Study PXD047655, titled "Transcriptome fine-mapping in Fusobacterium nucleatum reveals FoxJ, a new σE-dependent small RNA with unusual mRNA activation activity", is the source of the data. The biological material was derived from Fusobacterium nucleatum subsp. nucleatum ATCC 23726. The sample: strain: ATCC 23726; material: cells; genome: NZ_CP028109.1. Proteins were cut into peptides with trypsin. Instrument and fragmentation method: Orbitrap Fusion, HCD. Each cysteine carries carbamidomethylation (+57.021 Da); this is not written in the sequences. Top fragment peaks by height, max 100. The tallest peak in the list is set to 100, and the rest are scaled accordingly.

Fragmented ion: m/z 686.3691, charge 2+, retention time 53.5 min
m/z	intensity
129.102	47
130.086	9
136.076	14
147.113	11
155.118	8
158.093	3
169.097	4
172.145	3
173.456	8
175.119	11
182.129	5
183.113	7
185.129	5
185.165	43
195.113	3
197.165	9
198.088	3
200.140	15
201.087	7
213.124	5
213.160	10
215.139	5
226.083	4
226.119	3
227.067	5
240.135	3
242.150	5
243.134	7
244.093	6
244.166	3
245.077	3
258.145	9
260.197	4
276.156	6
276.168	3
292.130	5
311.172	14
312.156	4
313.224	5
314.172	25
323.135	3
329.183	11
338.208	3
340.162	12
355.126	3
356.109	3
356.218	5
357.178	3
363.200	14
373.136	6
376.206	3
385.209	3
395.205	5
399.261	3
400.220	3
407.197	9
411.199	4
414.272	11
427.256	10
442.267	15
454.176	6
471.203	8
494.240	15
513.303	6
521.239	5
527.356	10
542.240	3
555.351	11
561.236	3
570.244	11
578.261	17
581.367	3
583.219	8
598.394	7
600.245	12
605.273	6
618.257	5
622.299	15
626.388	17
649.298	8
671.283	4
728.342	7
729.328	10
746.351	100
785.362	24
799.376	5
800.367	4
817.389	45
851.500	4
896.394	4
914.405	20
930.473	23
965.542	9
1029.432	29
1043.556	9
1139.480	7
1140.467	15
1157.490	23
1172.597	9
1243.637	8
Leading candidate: KAELLAPAGNMEK [very strong]
Precursor error: +0.6 ppm
Explained intensity: 59%
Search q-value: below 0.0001
Neutral mass: 1370.724 Da
Order taken from the database: none
Explained peaks: 147.11 [y1]; 276.16 [y2]; 407.20 [y3]; 521.24 [y4]; 578.26 [y5]; 649.30 [y6]; 746.35 [y7]; 817.39 [y8]; 930.47 [y9]; 1043.56 [y10]; 1172.60 [y11]; 1243.64 [y12]; 200.14 [b2]; 329.18 [b3]; 442.27 [b4]; 555.35 [b5]; 626.39 [b6]; 851.50 [b9]; 965.54 [b10]; 129.10 [y1-H2O]; 130.09 [y1-NH3]; 258.15 [y2-H2O]; 561.24 [y5-NH3]; 728.34 [y7-H2O]; 729.33 [y7-NH3]; 799.38 [y8-H2O]; 800.37 [y8-NH3]; 182.13 [b2-H2O]; 183.11 [b2-NH3]; 311.17 [b3-H2O]; 312.16 [b3-NH3]; 172.15 [a2]; 414.27 [a4]; 527.36 [a5]; 598.39 [a6]; 169.10 [internal-AP]; 185.13 [internal-LA]; 201.09 [internal-AE]; 215.14 [internal-EL-CO]; 226.12 [internal-PAG]; 240.14 [internal-APA]; 243.13 [internal-EL]; 314.17 [internal-AEL]; 338.21 [internal-ELL-H2O]; 340.16 [internal-PAGN]; 356.22 [internal-ELL]; 427.26 [internal-AELL]; 471.20 [internal-PAGNM]; 600.25 [internal-PAGNME]
Likely also present: VIQDEYQMSTR, charge 2, m/z 685.32; its peaks: 175.12 [y1]; 213.16 [b2]; 276.17 [y2]; 363.20 [y3]; 494.24 [y4]; 622.30 [y5]; 785.36 [y6]; 914.41 [y7]; 1029.43 [y8]; 1157.49 [y9]